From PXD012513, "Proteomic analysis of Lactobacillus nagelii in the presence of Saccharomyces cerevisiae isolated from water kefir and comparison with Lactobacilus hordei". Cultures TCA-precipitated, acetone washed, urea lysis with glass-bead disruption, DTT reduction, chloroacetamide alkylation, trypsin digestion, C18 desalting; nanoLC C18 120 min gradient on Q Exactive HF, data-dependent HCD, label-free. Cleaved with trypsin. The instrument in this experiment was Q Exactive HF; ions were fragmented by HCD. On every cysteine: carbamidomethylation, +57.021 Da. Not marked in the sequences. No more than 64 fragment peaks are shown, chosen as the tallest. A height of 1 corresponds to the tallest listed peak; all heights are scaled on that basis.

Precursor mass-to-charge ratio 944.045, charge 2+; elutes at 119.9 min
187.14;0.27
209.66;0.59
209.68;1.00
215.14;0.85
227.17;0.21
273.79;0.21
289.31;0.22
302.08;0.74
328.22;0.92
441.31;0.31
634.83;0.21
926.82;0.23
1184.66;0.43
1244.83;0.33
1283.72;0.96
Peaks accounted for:
ion	m/z
y10	1184.66
y11	1283.72
b2	215.14
b3	328.22
b4	441.31
a2	187.14
int LL	227.17
Top hit: TLLLYVDEEPTIVLLR
Certainty: 90%
Not ruled out: none in contention
Modified residues: none | Calculated mass: 1886.0765 Da | Explained intensity: 53% | Cleavages seen: 5 of 15 | Taxon: Liquorilactobacillus hordei | Neutral mass: 1886.075 Da | Order not shown by the fragments: T1-L2, D7-R16